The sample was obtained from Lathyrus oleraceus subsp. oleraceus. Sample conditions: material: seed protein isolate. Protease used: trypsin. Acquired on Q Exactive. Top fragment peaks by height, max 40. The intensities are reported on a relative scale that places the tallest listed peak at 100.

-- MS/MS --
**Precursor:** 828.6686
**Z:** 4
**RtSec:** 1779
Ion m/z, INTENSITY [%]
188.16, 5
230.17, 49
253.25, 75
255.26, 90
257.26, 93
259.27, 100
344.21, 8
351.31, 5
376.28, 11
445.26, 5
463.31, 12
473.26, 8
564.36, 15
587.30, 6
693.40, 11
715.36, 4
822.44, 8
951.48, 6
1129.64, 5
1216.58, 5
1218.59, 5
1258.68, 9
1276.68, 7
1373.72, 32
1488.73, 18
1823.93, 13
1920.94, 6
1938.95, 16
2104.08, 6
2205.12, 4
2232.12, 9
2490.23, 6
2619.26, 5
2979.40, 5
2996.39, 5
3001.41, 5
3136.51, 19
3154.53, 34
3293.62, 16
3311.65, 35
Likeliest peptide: (+229.16)-NENQGK(+229.16)EN(+0.98)DK(+229.16)EEEQEEETSK(+229.16)
Confidence: high
PTMs: a TMT 6/10/11-plex tag on the N-terminus, a TMT 6/10/11-plex tag on K6, deamidation on N8, a TMT 6/10/11-plex tag on K10 and a TMT 6/10/11-plex tag on K20
Formula: C125[13C]16H227N31[15N]4O55
Monoisotopic mass: 3310.6460 Da
Error: -0.2 ppm
Matched intensity: 34%
Backbone bonds with an ion: 15 of 19
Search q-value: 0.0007
Precursor neutral mass: 3310.645 Da
Matched peaks:
mz,ion
230.17,whole tag
3311.65,precursor
1488.73,b9
1938.95,y12
564.36,y3
1823.93,y11
463.31,y2
376.28,y1
693.40,y4
1258.68,b7
473.26,b2
822.44,y5
344.21,b1
1920.94,y12-H2O
587.30,b3
2490.23,b15
951.48,y6
2104.08,b12
2619.26,b16
445.26,a2
1129.64,b6
715.36,b4